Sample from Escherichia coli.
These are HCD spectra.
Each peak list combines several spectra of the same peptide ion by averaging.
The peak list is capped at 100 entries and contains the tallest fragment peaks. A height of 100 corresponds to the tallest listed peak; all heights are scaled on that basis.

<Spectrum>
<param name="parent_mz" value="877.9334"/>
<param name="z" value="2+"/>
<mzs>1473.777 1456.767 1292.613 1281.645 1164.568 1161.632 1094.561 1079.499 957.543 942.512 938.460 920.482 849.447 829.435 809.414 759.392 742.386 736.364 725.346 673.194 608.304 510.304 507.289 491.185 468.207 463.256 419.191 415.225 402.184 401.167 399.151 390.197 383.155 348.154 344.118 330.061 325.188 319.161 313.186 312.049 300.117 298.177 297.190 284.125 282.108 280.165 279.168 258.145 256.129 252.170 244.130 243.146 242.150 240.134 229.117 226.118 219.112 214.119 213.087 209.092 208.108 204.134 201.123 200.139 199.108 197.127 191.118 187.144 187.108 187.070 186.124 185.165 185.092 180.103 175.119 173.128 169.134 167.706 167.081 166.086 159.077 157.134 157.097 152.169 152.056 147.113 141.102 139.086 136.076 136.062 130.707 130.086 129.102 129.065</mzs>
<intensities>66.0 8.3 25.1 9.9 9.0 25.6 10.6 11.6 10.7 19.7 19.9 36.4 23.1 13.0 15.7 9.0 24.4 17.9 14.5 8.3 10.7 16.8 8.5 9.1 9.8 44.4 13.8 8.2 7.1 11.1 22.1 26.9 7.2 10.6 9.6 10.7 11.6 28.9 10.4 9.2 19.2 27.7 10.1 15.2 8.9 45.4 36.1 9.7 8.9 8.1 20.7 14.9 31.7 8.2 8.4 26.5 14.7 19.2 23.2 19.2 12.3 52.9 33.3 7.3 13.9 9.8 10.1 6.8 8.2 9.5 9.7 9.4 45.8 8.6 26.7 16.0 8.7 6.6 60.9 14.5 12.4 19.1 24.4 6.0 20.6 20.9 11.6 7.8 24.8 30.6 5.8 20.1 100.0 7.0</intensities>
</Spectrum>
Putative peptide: VNKPAPSDEPEQPSLF, near certain, 99%
Molecular formula: C78H119N19O27 | Share of listed intensity explained: 12%
Explained peaks: y1 (166.086), a2 (186.124), b2 (214.119), y2 (279.168), b3-NH3 (325.188), y4 (463.256), b5 (510.304), b8 (809.414), b9 (938.460), b12 (1292.613)